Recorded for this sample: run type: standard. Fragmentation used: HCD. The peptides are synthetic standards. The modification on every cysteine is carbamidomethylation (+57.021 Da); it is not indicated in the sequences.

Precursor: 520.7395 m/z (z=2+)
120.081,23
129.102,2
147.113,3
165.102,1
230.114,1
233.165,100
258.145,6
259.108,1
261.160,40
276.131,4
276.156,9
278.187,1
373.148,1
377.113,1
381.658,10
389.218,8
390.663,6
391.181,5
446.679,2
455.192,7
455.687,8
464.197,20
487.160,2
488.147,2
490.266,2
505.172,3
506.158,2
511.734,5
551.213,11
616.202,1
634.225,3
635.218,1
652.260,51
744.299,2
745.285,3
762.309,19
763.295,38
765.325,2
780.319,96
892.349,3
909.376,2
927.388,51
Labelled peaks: y1 +K at 147.11 | y2 +E at 276.16 | y3 +D at 391.18 | y4 +C at 551.21 | y5 +T at 652.26 | y6 +Q at 780.32 | y6^2+ at 390.66 | y7 +F at 927.39 | y7^2+ at 464.20 | b2 +IF at 261.16 | b3 +Q at 389.22 | b4 +T at 490.27 | b6 +CD at 765.33 | y1-18 at 129.10 | y2-18 at 258.15 | y6-18 at 762.31 | y6-17 at 763.30 | y6-18^2+ at 381.66 | y7-18 at 909.38 | y7-18^2+ at 455.19 | y7-17^2+ at 455.69 | a2 at 233.17 | p-18^2+ at 511.73 | int. QT at 230.11 | int. TCD at 377.11 | int. QTCD at 505.17 | int. TCDE at 506.16 | imm. F at 120.08
Proposed sequence: IFQTCDEK (very high, 99%)
Share of listed intensity explained: 95%; Cleavages seen: 7 of 7; Stretches of unproven order: none